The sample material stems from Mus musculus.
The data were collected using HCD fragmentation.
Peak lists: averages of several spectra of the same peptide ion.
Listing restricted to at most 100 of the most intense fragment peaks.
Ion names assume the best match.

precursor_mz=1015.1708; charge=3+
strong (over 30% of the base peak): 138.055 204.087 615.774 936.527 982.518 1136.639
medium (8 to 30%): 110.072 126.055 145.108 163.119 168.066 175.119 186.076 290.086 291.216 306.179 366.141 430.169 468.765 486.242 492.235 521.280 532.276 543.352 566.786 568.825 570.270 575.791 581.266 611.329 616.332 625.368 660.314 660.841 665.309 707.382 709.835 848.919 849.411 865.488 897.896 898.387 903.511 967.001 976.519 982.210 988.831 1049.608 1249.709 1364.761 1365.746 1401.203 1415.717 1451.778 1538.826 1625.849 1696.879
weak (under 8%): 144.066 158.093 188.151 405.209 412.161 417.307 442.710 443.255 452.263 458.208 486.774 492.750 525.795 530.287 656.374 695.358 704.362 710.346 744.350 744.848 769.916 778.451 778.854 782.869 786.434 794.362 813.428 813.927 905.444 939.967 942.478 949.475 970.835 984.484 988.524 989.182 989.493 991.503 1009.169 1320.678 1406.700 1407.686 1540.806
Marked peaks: 982.518 is precursor-H3PO4+++, 1136.639 is y(9), 615.774 is b(9)-H2O++, 936.527 is y(7), 865.488 is y(6), 175.119 is y(1), 660.841 is b(11)-H3PO4++, 625.368 is y(10)++, 575.791 is b(9)-H3PO4++, 665.309 is b(10)-H2O++, 1625.849 is y(14), 1696.879 is y(15), 1049.608 is y(8), 543.352 is b(3)-H3PO4, 145.108 is cleaved tag, 1451.778 is y(12), 532.276 is b(8)-H3PO4++, 1538.826 is y(13), 581.266 is b(8)++, 568.825 is y(9)++, 1364.761 is y(11), 709.835 is b(11)++, 898.387 is b(15)++ iso1, 468.765 is y(7)++, 903.511 is b(7)-H3PO4, 1365.746 is y(11) iso1, 897.896 is b(15)++, 769.916 is y(13)++, 405.209 is y(3), 778.451 is y(5), 905.444 is b(16)-H3PO4++, 813.927 is y(14)++ iso1, 1009.169 is precursor-H2O+++, 813.428 is y(14)++, 710.346 is b(4)-H2O, 744.848 is b(12)-H2O++ iso1, 452.263 is b(7)-H3PO4++, 417.307 is b(1), 744.350 is b(12)-H2O++, 442.710 is b(6)-H2O++, 158.093 is y(1)-NH3, 704.362 is b(12)-H3PO4++, 1320.678 is b(11)-H3PO4
Peptide call: (+144.10)-K(+144.10)GS(+79.97)SSSVC(+57.02)SVASSSDISLASTK(+144.10)TER
ID confidence: tentative
Close rivals: (+144.10)-K(+144.10)GSS(+79.97)SSVC(+57.02)SVASSSDISLASTK(+144.10)TER - speculative; (+144.10)-K(+144.10)GSSS(+79.97)SVC(+57.02)SVASSSDISLASTK(+144.10)TER - speculative
Organism: Mus musculus